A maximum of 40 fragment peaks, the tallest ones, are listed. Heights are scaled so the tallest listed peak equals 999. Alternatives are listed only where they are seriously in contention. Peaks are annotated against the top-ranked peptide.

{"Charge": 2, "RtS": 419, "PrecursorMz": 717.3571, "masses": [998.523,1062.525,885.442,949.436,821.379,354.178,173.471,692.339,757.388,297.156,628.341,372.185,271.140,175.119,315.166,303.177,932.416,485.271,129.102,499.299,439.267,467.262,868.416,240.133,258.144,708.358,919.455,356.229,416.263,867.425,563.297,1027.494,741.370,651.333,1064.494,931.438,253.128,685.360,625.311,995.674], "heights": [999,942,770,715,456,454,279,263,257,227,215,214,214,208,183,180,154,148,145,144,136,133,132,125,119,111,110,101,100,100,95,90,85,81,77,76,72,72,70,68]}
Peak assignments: 998.523 y8-CH4SO | 1062.525 y8 | 885.442 y7-CH4SO | 949.436 y7 | 821.379 y6 | 354.178 b2-H2O | 692.339 y5 | 757.388 y6-CH4SO | 628.341 y5-CH4SO | 372.185 b2 | 175.119 y1 | 303.177 y2 | 932.416 y7-NH3 | 485.271 b3 | 499.299 y4-CH4SO | 467.262 b3-H2O | 708.358 parent-H2O++ | 356.229 int(K(+114.04)L) | 416.263 y3 | 563.297 y4 | 931.438 y7-H2O | 685.360 parent-CH4SO++
Top candidate: EK(+114.04)LQEEM(+15.99)LQR
Match confidence: 99%
Mods: a diglycine remnant of ubiquitin on K2 and oxidation on M7 | Chemical formula: C58H100N18O22S | Precursor error: +1.1 ppm | Matched intensity: 75% | Backbone bonds with an ion: 8 of 9 | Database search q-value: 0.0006 | Protein match: Vimentin (Vim, P20152) | Organism: Mus musculus | Neutral mass: 1432.700 Da

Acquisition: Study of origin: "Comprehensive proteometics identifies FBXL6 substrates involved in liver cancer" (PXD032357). Sample species: Mus musculus. Tissue ground in liquid nitrogen, lysed in 8 M urea with protease inhibitors and sonicated; proteins digested and ubiquitinated peptides enriched for label-free quantitative ubiquitomics on an Orbitrap Fusion. The sample: material: liver tissue; health: hepatocellular carcinoma. Proteins were digested with trypsin. The measurements used Orbitrap Fusion as the mass spectrometer and HCD for fragmentation.